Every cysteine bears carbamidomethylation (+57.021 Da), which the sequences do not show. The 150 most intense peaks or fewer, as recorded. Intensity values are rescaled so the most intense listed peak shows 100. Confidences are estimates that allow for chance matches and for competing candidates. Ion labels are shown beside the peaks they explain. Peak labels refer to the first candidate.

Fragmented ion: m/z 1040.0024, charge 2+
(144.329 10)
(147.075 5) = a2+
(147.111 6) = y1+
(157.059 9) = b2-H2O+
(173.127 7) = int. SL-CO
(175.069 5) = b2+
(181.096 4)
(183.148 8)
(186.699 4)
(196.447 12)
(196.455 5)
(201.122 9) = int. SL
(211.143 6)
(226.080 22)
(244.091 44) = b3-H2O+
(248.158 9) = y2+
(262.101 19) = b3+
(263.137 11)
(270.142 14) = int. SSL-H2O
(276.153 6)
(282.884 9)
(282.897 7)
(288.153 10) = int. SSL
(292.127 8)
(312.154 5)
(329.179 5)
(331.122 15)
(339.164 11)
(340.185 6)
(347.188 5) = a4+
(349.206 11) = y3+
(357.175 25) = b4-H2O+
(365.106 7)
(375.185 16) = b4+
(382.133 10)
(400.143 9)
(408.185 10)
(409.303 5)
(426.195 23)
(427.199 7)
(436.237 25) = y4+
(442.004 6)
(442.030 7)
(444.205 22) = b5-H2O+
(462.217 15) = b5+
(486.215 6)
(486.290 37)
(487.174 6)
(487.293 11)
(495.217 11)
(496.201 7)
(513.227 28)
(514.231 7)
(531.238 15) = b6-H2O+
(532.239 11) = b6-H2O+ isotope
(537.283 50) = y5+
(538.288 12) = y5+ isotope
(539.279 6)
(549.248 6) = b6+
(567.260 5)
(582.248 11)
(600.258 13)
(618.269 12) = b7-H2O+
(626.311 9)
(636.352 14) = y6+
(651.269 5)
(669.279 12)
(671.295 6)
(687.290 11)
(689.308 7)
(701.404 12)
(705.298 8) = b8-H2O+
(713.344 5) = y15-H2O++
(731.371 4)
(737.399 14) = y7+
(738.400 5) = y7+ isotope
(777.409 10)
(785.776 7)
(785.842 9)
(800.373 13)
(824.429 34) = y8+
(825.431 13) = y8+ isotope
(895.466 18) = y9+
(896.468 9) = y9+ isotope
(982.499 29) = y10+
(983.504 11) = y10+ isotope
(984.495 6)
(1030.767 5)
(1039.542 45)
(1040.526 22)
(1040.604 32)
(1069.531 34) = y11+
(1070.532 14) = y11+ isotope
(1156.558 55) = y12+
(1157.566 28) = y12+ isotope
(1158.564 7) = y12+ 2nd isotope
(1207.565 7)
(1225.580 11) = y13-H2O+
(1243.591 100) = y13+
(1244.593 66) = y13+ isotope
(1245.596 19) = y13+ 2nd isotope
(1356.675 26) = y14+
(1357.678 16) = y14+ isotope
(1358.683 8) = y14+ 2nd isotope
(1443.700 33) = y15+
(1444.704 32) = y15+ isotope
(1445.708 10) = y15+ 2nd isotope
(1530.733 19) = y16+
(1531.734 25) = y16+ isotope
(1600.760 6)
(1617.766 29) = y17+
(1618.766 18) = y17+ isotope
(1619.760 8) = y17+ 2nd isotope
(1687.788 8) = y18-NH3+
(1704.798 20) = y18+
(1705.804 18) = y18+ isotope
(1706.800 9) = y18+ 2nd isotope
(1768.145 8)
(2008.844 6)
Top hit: SSSLSSSSLSSSSASTVTSTTK
Confidence in the match: 0.99
Other contenders: none found
Mods: none; Formula: C81H143N23O40; Calculated monoisotopic mass: 2077.9863 Da; Precursor error: +1.9 ppm; Explained intensity: 64%; Bond coverage: 20 of 21; From protein: Keratin, type I cytoskeletal 13-like (LOC115575999, A0A671WEC4); Residues: 413-434; Taxon: Sparus aurata; Measured neutral mass: 2077.990 Da; Peptide ends: one end was not made by the enzyme

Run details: Sample from Sparus aurata. Protein cleavage by trypsin. The mass spectrometer used for acquisition was Q Exactive.